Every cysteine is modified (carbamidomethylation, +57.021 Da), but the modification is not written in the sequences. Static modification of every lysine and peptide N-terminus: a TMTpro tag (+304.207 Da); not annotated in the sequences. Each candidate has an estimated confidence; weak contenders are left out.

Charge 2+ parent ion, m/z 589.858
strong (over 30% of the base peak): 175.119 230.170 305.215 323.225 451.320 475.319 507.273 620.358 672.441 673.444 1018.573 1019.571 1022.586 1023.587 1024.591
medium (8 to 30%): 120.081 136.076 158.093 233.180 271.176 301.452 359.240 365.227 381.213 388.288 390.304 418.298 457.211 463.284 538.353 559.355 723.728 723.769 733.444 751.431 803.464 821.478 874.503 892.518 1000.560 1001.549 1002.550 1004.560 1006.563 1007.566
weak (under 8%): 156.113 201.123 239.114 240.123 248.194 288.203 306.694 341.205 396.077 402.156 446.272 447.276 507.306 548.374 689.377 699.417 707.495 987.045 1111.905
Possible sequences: {"SDLLSAIR": 0.99}
Elemental formula: C45[13C]7H92N12[15N]2O16 | Backbone bonds with an ion: 6 of 7 | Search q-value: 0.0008 | From protein: Actin-binding protein WASF2 (Wasf2, Q8BH43)
Identified fragments:
  158.093 y1-NH3
  175.119 y1
  271.176 y2-NH3
  288.203 y2
  305.215 intact tag
  359.240 y3
  446.272 y4
  507.273 b2
  559.355 y5
  620.358 b3
  672.441 y6
  733.444 b4

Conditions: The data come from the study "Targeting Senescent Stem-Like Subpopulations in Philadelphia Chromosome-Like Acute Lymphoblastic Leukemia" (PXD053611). This one is from Mus musculus. Recorded for this sample: run type: fraction series; material: leukemia cells from xenograft; health: CRLF2-rearranged Ph-like B-cell acute lymphoblastic leukemia; treatment: ruxolitinib in vivo; extract: TiO2 phosphopeptide enrichment; mixed channels: ruxolitinib 0, 3, 7, 28, 56 days in two xenograft models; fraction: 20. Protein digestion was performed with trypsin. These are HCD spectra acquired on Q Exactive HF.